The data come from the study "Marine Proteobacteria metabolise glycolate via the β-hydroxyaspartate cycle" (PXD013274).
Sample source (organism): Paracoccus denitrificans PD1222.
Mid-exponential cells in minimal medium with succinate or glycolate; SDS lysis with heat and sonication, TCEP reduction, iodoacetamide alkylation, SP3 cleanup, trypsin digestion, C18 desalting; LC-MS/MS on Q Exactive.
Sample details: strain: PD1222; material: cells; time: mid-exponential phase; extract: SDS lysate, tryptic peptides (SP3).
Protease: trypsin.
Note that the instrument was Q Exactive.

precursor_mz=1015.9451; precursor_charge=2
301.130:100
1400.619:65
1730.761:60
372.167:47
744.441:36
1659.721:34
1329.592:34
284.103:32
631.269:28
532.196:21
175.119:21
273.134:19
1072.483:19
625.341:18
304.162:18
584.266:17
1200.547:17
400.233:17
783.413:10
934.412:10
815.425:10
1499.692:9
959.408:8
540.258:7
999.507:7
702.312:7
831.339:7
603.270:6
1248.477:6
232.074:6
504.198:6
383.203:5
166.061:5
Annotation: [(175.119, "y1"), (232.074, "internal AC[+57.0215]"), (273.134, "a2"), (301.130, "b2"), (372.167, "b3"), (383.203, "y3-NH3"), (400.233, "y3"), (532.196, "b4"), (603.270, "a5"), (625.341, "y6"), (631.269, "b5"), (702.312, "b6"), (783.413, "y8"), (831.339, "b7"), (934.412, "y17²⁺"), (959.408, "b8"), (1072.483, "y10"), (1200.547, "y11"), (1248.477, "b10"), (1329.592, "y12"), (1400.619, "y13"), (1499.692, "y14"), (1659.721, "y15"), (1730.761, "y16")]
ID: YHAC[+57.0215]VAEQC[+57.0215]EGTGPAPQR
Conf.: high
PTMs: carbamidomethylation on C4 and carbamidomethylation on C9 | Formula: C83H127N27O29S2 | Bond coverage: 12 of 17 | Measured neutral mass: 2029.876 Da